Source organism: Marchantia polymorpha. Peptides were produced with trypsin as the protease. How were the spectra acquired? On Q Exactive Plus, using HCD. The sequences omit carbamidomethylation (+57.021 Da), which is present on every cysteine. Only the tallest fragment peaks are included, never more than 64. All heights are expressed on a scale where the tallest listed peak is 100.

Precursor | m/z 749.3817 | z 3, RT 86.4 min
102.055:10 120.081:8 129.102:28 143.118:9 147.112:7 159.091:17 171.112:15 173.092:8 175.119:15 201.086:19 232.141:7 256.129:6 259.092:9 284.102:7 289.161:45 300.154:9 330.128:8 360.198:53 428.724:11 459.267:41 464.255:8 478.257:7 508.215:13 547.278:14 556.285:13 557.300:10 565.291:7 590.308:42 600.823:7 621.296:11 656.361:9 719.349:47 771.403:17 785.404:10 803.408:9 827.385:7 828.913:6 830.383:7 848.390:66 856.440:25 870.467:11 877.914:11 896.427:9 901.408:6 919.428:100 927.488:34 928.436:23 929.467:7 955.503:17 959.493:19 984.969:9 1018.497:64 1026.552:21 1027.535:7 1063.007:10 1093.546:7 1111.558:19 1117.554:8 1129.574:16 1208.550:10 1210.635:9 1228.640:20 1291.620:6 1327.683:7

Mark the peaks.
102.055 imm. E
143.118 int GL-CO
171.112 int GL
173.092 int EA-CO
175.119 y(1)
201.086 int EA
232.141 y(2)
259.092 int EE
289.161 y(3)
300.154 int EGL
330.128 int AEE
360.198 y(4)
428.724 b(8)(2+)
459.267 y(5)
478.257 b(9)(2+)
556.285 b(11)-H2O(2+)
565.291 b(11)(2+)
590.308 y(6)
656.361 b(6)
719.349 y(7)
785.404 b(7)
828.913 b(16)(2+)
830.383 y(8)-H2O
848.390 y(8)
856.440 b(8)
919.428 y(9)
955.503 b(9)
1018.497 y(10)
1111.558 b(11)-H2O
1117.554 y(11)
1129.574 b(11)
1210.635 b(12)-H2O
1228.640 b(12)
1291.620 y(13)

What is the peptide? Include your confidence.
VKEEGLEAVSSVVAEEMVAGGR - confident, 98%

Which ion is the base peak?
At m/z 919.428 the ion is y(9), which denotes the last 9 residues (AEEMVAGGR), charge 1+.

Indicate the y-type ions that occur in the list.
y1, y2, y3, y4, y5, y6, y7, y8, y9, y10, y11 and y13.